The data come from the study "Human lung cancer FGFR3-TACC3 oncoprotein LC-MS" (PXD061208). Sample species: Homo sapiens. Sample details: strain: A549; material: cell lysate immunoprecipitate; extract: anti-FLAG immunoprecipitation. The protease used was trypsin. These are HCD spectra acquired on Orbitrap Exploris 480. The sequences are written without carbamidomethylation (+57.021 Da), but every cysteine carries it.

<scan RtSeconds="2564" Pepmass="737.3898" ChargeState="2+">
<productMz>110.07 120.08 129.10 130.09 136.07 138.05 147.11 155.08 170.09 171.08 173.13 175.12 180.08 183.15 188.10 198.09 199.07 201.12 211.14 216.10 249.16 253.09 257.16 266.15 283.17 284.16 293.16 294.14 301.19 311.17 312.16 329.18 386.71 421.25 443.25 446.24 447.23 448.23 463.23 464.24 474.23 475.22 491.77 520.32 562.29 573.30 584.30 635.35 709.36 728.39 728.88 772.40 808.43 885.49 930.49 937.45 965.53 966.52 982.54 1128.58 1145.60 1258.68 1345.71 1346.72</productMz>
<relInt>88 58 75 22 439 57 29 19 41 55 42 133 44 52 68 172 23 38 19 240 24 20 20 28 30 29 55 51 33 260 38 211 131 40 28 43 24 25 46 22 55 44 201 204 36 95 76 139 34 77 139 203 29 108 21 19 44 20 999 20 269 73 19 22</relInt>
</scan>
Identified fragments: 175.12 y1, 421.25 y3, 520.32 y4, 635.35 y5, 772.40 y6, 386.71 y6 2+, 885.49 y7, 443.25 y7 2+, 982.54 y8, 491.77 y8 2+, 1145.60 y9, 573.30 y9 2+, 1258.68 y10, 1345.71 y11, 216.10 b2, 329.18 b3, 257.16 y2-NH3, 1128.58 y9-NH3, 198.09 b2-H2O, 199.07 b2-NH3, 311.17 b3-H2O, 474.23 b4-H2O, 188.10 a2, 301.19 a3, 728.39 precursor-H2O 2+, 728.88 precursor-NH3 2+, 173.13 SI-CO internal, 183.15 PL-CO internal, 201.12 SI internal, 211.14 PL internal, 253.09 HD internal, 463.23 PLHD internal, 562.29 PLHDV internal, 709.36 PLHDVF internal, 110.07 imm(H), 120.08 imm(F), 136.07 imm(Y), 1346.72 y11 M+1
First choice: QSIYPLHDVFVR (prob. 99%)
Modified residues: none
Theoretical neutral mass: 1472.7776 Da
Error: -8.5 ppm
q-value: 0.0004
Protein: Small ribosomal subunit protein eS1 (RPS3A, P61247)
Protein's organism: Homo sapiens
Precursor neutral mass: 1472.765 Da
Specificity: one end was not made by the enzyme
Stretches of unproven order: F10-V11